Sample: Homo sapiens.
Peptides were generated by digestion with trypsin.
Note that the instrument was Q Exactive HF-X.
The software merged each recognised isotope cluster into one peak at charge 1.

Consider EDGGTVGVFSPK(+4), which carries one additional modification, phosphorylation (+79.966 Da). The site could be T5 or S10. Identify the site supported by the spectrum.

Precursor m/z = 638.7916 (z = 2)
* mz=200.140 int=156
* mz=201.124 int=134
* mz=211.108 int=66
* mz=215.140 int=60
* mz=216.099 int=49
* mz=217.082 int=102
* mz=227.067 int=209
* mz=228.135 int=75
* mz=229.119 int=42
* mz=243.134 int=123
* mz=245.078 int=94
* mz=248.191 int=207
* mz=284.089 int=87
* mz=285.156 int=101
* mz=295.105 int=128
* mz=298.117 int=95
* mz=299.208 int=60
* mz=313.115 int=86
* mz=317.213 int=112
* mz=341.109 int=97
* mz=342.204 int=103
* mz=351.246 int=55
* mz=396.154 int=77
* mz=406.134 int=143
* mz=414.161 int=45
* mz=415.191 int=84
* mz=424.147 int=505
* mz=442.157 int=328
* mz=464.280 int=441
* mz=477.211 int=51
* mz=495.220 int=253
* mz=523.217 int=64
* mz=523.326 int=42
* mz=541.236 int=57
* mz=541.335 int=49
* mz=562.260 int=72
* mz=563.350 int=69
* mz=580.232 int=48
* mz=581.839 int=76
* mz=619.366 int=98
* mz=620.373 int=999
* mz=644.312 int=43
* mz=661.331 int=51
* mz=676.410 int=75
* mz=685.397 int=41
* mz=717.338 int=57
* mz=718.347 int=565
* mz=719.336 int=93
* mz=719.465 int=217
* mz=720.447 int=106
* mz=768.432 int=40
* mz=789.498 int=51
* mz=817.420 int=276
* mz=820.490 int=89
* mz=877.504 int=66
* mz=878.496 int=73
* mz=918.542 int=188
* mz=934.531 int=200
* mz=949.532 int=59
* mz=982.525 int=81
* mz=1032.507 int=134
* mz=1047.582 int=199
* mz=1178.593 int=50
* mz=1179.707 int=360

It is on S10, making the peptide EDGGTVGVFS(ph)PK(+4). Supporting ion data: y3 at 415.191, y6 at 718.347 and y7 at 817.420. Fit: S10, not T5.

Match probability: 0.99
Labelled peaks: y2 at 248.191, y3 at 415.191, y4 at 562.260, y5 at 661.331, y6 at 718.347, y7 at 817.420, y10 at 1032.507, b2 at 245.078, y3-H3PO4 at 317.213, y4-H3PO4 at 464.280, y5-H3PO4 at 563.350, y6-H3PO4 at 620.373, y8-H3PO4 at 820.490, y9-H3PO4 at 877.504, y10-H3PO4 at 934.531, b2-H2O at 227.067, b3-H2O at 284.089, b4-H2O at 341.109, b5-H2O at 442.157, a2 at 217.082, internal TV at 201.124, internal GGT at 216.099